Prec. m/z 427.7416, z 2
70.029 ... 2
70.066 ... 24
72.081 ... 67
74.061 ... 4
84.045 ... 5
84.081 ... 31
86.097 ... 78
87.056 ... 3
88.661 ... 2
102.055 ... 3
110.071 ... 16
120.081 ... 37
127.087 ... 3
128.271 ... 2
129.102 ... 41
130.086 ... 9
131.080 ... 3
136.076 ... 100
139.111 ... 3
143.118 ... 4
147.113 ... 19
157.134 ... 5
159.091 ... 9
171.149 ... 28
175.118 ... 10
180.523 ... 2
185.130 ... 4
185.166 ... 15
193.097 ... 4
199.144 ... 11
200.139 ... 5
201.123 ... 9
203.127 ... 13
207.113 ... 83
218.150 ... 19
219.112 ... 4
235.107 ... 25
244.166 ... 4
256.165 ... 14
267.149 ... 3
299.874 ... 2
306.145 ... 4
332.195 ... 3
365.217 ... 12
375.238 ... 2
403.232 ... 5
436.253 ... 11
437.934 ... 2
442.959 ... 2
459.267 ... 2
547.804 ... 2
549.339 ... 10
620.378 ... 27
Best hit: AYALAFAK
Confidence: 99%
Mods: none
Monoisotopic mass: 853.4698 Da
Error: -1.3 ppm
Bond coverage: 6 of 7
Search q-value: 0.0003
Source protein: Peroxisomal hydratase-dehydrogenase-epimerase (BJF96_g2464, A0A2J8FHK8)
Organism: Verticillium dahliae
Order not shown by the fragments: A1-Y2
Peak identities: 147.11 is y_1; 218.15 is y_2; 365.22 is y_3; 436.25 is y_4; 549.34 is y_5; 620.38 is y_6; 235.11 is b_2; 306.15 is b_3; 129.10 is y_1-H2O; 130.09 is y_1-NH3; 200.14 is y_2-H2O; 201.12 is y_2-NH3; 207.11 is a_2; 157.13 is int AL-CO; 185.13 is int AL; 219.11 is int AF; 256.17 is int ALA; 332.20 is int LAF; 403.23 is int ALAF; 84.08 is Imm-K-NH3; 86.10 is Imm-L/I; 120.08 is Imm-F; 136.08 is Imm-Y

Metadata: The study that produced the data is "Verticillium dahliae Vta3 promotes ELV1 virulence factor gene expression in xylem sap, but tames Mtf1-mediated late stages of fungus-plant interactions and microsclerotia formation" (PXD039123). The sample analysed here came from Verticillium dahliae JR2. The sample: strain: JR2; material: mycelium; medium: potato dextrose medium; time: 5 days growth; extract: GFP-Trap pull-down eluate. For digestion, trypsin was used. Which instrument? Q Exactive HF. Fragment peaks have been charge-reduced to 1+ wherever their charge could be determined.